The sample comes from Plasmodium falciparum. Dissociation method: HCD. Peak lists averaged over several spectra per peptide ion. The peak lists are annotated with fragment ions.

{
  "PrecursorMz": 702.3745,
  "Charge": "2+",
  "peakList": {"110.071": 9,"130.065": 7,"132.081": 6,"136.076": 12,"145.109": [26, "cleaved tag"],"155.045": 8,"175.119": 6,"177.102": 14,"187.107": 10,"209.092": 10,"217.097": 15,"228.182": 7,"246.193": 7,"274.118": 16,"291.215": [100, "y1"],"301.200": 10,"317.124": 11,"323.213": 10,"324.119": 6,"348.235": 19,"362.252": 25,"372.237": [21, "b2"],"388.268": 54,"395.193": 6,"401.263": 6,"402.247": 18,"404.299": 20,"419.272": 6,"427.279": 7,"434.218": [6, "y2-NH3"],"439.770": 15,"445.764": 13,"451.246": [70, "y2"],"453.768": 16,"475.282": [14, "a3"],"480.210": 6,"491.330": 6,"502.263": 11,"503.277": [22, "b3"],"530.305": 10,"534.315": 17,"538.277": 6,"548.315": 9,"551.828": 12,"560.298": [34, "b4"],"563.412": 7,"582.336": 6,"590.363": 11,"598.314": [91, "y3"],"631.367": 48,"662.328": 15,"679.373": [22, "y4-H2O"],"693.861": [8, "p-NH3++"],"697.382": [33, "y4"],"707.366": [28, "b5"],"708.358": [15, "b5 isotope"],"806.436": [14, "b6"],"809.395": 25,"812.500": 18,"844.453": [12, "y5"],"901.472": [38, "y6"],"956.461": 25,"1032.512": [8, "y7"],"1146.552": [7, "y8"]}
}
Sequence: (+144.10)-LNMGFVFC(+57.02)K(+144.10)
Match probability: 99%
Alternative assignments: none found
Elemental formula: C59[13C]6H102N14[15N]2O14S2
Theoretical neutral mass: 1402.7345 Da
Explained intensity: 49%
Bonds covered: 8 of 8
Order not fixed by the main ion series: none